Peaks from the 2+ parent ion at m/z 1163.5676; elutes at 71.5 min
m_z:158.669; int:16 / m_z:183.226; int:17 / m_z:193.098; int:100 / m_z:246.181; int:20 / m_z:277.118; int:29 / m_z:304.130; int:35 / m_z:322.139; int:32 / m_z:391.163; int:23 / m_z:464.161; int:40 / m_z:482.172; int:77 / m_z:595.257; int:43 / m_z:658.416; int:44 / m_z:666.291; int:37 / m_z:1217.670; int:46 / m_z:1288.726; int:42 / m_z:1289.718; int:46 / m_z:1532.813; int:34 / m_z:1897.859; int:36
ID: [Carbamidomethyl]-YTC[Carbamidomethyl]LAENEAGSQTSVGELIVK - uncertain, 40%
Observed mass: 2325.121 Da
Labelled peaks: {"a1": 193.10, "y2": 246.18, "b2-H2O": 304.13, "b2": 322.14, "b3-H2O": 464.16, "b3": 482.17, "b4": 595.26, "y6": 658.42, "b5": 666.29, "y12": 1217.67, "y13": 1288.73, "y13 isotope": 1289.72}

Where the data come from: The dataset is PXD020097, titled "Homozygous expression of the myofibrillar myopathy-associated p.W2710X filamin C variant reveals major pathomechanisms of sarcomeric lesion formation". The sample under study is from Mus musculus. Recorded for this sample: material: soleus muscle fiber sarcoplasm, laser-microdissected; extract: tryptic digest. The protease used was trypsin. Instrument | Q Exactive.